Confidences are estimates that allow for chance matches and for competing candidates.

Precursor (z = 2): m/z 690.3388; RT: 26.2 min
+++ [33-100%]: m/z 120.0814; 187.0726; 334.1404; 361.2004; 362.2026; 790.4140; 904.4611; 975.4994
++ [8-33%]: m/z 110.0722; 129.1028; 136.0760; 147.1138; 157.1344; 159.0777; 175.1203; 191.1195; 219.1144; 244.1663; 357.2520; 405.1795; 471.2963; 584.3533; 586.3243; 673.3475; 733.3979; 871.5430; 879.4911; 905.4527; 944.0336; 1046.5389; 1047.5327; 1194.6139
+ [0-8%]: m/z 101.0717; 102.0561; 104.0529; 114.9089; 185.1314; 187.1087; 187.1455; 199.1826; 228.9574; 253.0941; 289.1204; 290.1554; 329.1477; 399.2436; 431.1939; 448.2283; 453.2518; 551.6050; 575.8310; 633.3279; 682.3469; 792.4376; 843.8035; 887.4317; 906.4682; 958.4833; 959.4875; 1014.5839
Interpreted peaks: y1 +K at 147.1138 | y3 +PL at 357.2520 | y4 +N at 471.2963 | y5 +D at 586.3243 | y6 +F at 733.3979 | y7 +G at 790.4140 | y8 +N at 904.4611 | y9 +A at 975.4994 | y10 +A at 1046.5389 | b2 +GE at 187.0726 | b3 +F at 334.1404 | b4 +A at 405.1795 | y1-H2O at 129.1028 | y8-NH3 at 887.4317 | a2 at 159.0777 | internal-FA-CO at 191.1195 | internal-FA at 219.1144 | imm. E at 102.0561 | imm. F at 120.0814
Leading candidate: GEFAANGFDNPLK
Chance of being right: 99%
Modifications: none
Molecular formula: C62H90N16O20
Theoretical neutral mass: 1378.6517 Da
Error: +8.2 ppm
Backbone bonds with an ion: 10 of 12
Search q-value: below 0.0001
Protein: Peptidyl-prolyl cis-trans isomerase (DEACI_0512, A0A8S0X3Q0)
Taxon: Acididesulfobacillus acetoxydans

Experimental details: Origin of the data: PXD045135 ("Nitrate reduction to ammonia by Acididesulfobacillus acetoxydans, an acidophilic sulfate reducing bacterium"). This one is from Acididesulfobacillus acetoxydans. Sample details: strain: DSM 29876; material: cells; medium: anoxic basal medium with glycerol and yeast extract; time: mid-exponential phase; treatment: nitrate as electron acceptor (20 mM nitrate). The proteins underwent trypsin digestion. For these measurements the instrument was Orbitrap Exploris 480 and fragmentation was done by HCD.